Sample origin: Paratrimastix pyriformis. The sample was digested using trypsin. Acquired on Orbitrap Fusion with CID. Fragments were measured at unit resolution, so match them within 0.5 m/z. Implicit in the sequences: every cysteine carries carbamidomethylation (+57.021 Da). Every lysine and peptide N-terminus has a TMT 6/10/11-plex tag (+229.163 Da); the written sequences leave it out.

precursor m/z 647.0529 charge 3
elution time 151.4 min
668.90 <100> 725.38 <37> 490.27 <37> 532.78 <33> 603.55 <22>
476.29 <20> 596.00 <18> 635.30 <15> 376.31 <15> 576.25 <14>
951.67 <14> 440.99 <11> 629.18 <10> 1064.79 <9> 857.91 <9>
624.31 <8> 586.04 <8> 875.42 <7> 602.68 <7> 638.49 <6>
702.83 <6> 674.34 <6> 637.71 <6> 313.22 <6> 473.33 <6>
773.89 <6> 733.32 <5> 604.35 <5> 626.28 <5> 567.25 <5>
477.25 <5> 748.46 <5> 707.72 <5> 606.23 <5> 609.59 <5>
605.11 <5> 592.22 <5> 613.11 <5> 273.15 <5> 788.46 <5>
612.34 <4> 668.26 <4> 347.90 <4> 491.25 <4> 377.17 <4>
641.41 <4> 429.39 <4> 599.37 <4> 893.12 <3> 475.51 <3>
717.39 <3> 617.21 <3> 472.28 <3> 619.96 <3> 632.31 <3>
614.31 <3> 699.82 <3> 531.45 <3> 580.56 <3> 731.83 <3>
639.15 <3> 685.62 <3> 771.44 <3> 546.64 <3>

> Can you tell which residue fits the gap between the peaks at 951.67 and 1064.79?
A difference of 113.12 is observed; it matches leucine or isoleucine (L/I), residue mass 113.08.

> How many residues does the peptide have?
Length: 14 residues.

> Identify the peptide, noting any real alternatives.
ALGYVFAISNALNK [99%]

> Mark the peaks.
376.31	y1
377.17	y1 isotope
440.99	b6^2
476.29	b7^2
490.27	y2
491.25	y2 isotope
532.78	b8^2
576.25	b9^2
603.55	y3
604.35	y3 isotope
668.90	b11^2
674.34	y4
725.38	b12^2
788.46	y5
875.42	y6
951.67	b7
1064.79	b8

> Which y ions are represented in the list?
y1, y2, y3, y4, y5 and y6.

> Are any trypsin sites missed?
The peptide contains none.

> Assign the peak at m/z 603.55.
The peak at m/z 603.55 comes from y3, that is, the last 3 residues (LNK), charge 1+.